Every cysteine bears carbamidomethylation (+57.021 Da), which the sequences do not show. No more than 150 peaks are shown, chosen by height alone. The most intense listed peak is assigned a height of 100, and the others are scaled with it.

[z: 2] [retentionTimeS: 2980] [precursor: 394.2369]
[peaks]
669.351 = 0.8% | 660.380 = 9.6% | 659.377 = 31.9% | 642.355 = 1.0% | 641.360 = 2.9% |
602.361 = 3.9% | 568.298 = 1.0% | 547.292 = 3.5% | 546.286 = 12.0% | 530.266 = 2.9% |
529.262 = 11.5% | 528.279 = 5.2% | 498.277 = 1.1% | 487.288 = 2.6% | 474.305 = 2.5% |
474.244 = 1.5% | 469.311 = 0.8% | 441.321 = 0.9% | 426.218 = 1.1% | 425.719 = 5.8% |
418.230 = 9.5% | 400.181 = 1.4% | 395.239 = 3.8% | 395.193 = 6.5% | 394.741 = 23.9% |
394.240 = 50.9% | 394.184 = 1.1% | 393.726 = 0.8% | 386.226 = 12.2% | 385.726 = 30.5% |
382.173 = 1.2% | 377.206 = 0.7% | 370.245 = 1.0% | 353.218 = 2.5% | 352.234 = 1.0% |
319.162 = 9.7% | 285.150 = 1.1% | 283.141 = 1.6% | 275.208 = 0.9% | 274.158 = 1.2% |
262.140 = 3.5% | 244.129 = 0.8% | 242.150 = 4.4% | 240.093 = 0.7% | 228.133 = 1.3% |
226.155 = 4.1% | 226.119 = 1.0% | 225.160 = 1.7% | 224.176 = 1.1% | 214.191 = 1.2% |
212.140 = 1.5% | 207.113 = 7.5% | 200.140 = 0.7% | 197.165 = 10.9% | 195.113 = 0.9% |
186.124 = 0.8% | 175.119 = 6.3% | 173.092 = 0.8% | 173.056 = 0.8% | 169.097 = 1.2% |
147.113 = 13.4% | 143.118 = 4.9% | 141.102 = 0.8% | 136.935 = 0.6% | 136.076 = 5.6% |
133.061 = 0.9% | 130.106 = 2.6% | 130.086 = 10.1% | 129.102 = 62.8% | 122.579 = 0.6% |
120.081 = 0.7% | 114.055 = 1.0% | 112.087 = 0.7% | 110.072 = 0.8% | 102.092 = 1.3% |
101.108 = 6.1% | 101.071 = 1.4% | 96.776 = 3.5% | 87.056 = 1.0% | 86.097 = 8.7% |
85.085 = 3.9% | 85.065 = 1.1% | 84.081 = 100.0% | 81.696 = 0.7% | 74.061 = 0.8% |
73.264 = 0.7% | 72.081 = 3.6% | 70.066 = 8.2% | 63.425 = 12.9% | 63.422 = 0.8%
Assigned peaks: 147.113 y1, 262.140 y2, 319.162 y3, 418.230 y4, 546.286 y5, 659.377 y6, 370.245 b3, 469.311 b4, 641.360 b6, 129.102 y1-H2O, 130.086 y1-NH3, 244.129 y2-H2O, 528.279 y5-H2O, 529.262 y5-NH3, 642.355 y6-NH3, 224.176 b2-H2O, 225.160 b2-NH3, 352.234 b3-H2O, 353.218 b3-NH3, 226.155 b4-H2O++, 101.108 a1, 214.191 a2, 441.321 a4, 385.726 prec-NH3++, 394.240 prec++, 400.181 internal QVGD, 72.081 V immonium, 84.081 K-NH3 immonium, 86.097 L/I immonium, 101.071 Q immonium, 85.085 K-NH3 immonium iso1, 130.106 y1-H2O iso1, 386.226 prec-NH3++ iso1, 394.741 prec++ iso1, 395.239 prec++ iso2, 530.266 y5-NH3 iso1, 547.292 y5 iso1, 660.380 y6 iso1
Hits:
#1 KIQVGDK (confidence 0.99)
Chemical formula: C34H62N10O11
Share of listed intensity explained: 79%
Bond coverage: 6 of 6
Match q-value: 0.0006
Measured neutral mass: 786.459 Da

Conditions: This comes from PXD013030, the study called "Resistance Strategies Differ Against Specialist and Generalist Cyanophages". The digesting enzyme was trypsin. Run on Q Exactive, fragmented with HCD.